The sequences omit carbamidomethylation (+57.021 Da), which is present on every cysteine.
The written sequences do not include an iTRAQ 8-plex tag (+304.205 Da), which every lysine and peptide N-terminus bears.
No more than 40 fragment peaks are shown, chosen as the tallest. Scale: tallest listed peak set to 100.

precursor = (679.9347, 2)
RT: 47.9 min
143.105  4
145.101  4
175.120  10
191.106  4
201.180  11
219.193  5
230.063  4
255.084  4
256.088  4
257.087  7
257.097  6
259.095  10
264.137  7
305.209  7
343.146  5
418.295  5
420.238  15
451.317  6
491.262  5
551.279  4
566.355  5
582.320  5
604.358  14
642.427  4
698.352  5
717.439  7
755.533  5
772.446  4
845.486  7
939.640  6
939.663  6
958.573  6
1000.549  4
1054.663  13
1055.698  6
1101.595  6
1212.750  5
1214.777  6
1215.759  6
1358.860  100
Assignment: DALIQIILR (0.99)
Formula: C55[13C]7H111N16[15N]O16
Error: -3.8 ppm
Matched intensity: 53%
Cleavages seen: 5 of 8
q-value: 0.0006
Measured neutral mass: 1357.855 Da
Residues the ladder does not order: A2-L3, Q5-I6
Peak labels:
precursor 1358.860
b1 420.238
b3 604.358
b7-NH3 1054.663
y1 175.120
b4 717.439
cleaved tag 305.209
b6 958.573
y8 939.640
y5 642.427

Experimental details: In terms of species, the sample is from Arachis hypogaea. The sample: run type: fraction series; material: shell; extract: high-pH reversed-phase peptide fraction; itraq channels: mixed treatment conditions. The proteins had been digested by trypsin. Measurements were performed with TripleTOF 5600 as the instrument.